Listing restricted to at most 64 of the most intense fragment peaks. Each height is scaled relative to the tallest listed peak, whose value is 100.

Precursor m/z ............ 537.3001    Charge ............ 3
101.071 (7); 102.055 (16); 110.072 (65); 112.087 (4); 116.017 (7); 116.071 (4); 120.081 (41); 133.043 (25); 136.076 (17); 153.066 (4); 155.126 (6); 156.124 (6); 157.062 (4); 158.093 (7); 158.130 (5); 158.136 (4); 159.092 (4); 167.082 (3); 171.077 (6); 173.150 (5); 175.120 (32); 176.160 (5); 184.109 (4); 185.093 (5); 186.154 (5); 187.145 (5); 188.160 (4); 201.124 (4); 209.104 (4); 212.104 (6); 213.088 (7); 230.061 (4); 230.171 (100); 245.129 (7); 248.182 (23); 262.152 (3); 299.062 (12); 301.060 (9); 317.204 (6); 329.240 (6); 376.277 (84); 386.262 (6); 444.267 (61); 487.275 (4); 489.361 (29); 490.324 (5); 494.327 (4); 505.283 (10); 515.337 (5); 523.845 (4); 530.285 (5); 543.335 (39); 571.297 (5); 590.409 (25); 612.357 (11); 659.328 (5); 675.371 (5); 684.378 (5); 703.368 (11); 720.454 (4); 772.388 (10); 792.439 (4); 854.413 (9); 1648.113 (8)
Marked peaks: y1 +K[TMT6plex] 376.277, y2 +L 489.361, y3 +T 590.409, b1 +[TMT6plex]-V 329.240, b2 +D 444.267, b3 +V 543.335, b4 +C[Carbamidomethyl] 703.368, b5-H2O 772.388, a3 515.337, a4 675.371, imm. E 102.055, imm. C(cam) 133.043, tag ion 230.171
Rank 1: [TMT6plex]-VDVC[Carbamidomethyl]STETLK[TMT6plex]
Probability: 99%
Modified residues: a TMT 6/10/11-plex tag on the N-terminus, carbamidomethylation on C4 and a TMT 6/10/11-plex tag on K10; Chemical formula: C63[13C]8H122N14[15N]2O23S; Precursor mass error: -0.9 ppm; Share of listed intensity explained: 49%; Bonds covered: 7 of 9; Neutral mass: 1608.878 Da; Order not shown by the fragments: S5-E7

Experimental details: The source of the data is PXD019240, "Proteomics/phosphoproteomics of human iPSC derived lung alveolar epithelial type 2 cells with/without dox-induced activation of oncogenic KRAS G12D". Material from Homo sapiens was analysed. Recorded for this sample: strain: iPSC line with NKX2-1 GFP and SFTPC tdTomato reporters; material: iPSC-derived alveolar epithelial type 2 cells; genotype: doxycycline-inducible KRAS G12D in AAVS1; extract: whole proteome; tmt mix: doxycycline vs vehicle. The protease used was trypsin. MS instrument: Q Exactive HF-X. Peaks come from MaxQuant's processed lists, in which most multiply charged fragments are given as 1+.